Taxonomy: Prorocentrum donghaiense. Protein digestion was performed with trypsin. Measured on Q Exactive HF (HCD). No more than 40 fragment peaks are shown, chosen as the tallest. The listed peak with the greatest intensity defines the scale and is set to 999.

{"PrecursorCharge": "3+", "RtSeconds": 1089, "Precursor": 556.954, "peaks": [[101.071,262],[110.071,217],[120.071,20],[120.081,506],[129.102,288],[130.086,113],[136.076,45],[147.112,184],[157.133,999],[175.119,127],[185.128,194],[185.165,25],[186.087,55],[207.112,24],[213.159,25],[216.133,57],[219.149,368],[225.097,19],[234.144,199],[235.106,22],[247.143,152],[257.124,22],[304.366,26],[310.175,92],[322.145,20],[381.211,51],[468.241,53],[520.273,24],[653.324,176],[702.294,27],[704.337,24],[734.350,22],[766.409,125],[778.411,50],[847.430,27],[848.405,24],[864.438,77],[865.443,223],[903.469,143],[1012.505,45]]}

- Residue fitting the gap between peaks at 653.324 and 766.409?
  The observed gap, 113.085, agrees with the residue mass of leucine or isoleucine (L/I), 113.084.

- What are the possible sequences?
  AIQGATSHHLGQSFSK (prob. 99%)

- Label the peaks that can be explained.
  a(2) = 157.133, imm F = 120.081, y(1)-H2O = 129.102, imm Q = 101.071, imm H = 110.071, y(2) = 234.144, b(2) = 185.128, y(1) = 147.112, y(6) = 653.324, y(8) = 903.469, y(7) = 766.409, y(1)-NH3 = 130.086, y(2)-H2O = 216.133, internal QG = 186.087, y(4) = 468.241, y(3) = 381.211, internal SF-CO = 207.112, internal QGA = 257.124, y(14)-NH3^2+ = 734.350, internal SF = 235.106, internal SH = 225.097

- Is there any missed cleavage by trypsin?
  The peptide contains none.

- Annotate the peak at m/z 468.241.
  m/z: 468.241 | Ion: y(4) | Description: the last 4 residues (SFSK), charge 1+

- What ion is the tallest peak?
  The signal at m/z 157.133 corresponds to a(2), namely the first 2 residues (AI), charge 1+, minus CO.